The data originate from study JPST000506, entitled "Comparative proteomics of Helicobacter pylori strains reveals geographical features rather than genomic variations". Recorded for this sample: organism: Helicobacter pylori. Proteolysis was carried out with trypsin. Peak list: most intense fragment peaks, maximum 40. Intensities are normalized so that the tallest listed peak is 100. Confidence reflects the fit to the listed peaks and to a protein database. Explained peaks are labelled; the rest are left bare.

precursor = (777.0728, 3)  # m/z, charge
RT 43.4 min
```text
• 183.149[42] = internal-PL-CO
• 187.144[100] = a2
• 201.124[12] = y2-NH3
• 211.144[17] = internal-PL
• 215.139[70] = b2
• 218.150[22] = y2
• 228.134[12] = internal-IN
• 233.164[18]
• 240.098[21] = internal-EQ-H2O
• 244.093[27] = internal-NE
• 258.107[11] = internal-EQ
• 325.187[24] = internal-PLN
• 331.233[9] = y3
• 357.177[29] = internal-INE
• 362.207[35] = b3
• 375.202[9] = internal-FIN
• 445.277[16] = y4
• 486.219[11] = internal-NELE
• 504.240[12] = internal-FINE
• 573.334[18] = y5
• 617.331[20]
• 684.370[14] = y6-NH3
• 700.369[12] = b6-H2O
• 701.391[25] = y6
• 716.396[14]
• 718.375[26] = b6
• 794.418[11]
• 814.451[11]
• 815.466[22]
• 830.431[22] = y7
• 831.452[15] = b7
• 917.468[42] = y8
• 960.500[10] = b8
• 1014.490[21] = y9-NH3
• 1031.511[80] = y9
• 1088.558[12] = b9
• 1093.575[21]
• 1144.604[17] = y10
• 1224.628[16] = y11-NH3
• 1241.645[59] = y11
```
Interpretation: TLFINELEQPLNSEQQNLAK (99%)
Modifications: none
Error: +0.2 ppm
Matched intensity: 88%
Bonds covered: 15 of 19